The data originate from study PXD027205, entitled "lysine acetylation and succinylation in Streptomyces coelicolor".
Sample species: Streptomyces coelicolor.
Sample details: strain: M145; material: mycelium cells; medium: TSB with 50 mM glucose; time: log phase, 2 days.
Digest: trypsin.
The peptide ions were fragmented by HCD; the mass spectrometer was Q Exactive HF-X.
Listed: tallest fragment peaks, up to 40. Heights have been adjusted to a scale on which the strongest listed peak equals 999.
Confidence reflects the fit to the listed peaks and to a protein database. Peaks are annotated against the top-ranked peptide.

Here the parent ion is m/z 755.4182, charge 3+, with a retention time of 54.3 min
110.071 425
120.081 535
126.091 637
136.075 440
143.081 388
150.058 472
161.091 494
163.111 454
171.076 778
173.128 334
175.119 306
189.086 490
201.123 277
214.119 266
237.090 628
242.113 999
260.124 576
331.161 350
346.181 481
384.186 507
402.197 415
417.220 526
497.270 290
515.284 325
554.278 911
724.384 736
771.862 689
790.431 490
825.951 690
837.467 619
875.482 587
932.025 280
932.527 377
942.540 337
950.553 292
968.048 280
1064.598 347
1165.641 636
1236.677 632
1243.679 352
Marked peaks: 175.119 (y1 +R), 346.181 (y4 +GGG), 417.220 (y5 +A), 554.278 (y6 +H), 724.384 (y7 +K[Acetyl]), 837.467 (y8 +L), 950.553 (y9 +L), 1064.598 (y10 +N), 1165.641 (y11 +T), 1236.677 (y12 +A), 790.431 (y15^2 +TEL), 825.951 (y16^2 +A), 875.482 (y17^2 +V), 932.025 (y18^2 +L), 189.086 (b2 +TS), 260.124 (b3 +A), 331.161 (b4 +A), 402.197 (b5 +A), 515.284 (b6 +L), 171.076 (b2-H2O), 242.113 (b3-H2O), 384.186 (b5-H2O), 497.270 (b6-H2O), 161.091 (a2), 143.081 (int(AA)), 214.119 (int(AAA)), 110.071 (H immonium), 126.091 (K(ac)-NH3 immonium), 932.527 (y18^2 iso1)
Proposed sequence: TSAAALVATELATNLLK[Acetyl]HAGGGR
Conf.: 99%
Alternatives: -
Formula: C97H166N30O32
Calculated monoisotopic mass: 2263.2284 Da
Precursor mass error: +1.9 ppm
Share of listed intensity explained: 76%
Source protein: PPM-type phosphatase domain-containing protein (SCO7321, Q9K4J3)
Protein's organism: Streptomyces coelicolor
Observed mass: 2263.233 Da